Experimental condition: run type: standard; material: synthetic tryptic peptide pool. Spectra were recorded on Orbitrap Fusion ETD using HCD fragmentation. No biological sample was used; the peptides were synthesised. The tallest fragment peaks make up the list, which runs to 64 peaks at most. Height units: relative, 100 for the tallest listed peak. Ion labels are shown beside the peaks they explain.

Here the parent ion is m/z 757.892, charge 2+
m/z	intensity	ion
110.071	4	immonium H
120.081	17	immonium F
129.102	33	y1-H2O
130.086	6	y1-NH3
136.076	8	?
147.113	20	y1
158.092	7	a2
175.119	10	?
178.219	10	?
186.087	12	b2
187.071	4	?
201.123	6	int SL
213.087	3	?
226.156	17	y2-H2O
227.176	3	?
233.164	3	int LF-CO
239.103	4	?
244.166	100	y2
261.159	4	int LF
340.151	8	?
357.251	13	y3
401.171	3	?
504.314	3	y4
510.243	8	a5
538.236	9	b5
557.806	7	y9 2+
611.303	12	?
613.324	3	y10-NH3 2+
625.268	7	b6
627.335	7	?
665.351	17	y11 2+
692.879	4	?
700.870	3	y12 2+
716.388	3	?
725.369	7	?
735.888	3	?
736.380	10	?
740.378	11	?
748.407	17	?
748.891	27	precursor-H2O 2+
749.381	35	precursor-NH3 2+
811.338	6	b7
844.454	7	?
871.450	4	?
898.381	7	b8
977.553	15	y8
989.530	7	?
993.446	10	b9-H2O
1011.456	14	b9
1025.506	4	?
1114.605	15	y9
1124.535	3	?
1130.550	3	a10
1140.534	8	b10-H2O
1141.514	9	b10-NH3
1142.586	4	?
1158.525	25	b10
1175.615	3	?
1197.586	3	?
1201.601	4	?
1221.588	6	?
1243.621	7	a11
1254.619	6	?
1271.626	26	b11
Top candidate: NASQHSWSLFLPK
Estimated probability: 0.99
Share of listed intensity explained: 74%; Bonds covered: 11 of 12; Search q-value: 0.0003; Specificity: one end was not made by the enzyme; Residues the ladder does not order: S3-Q4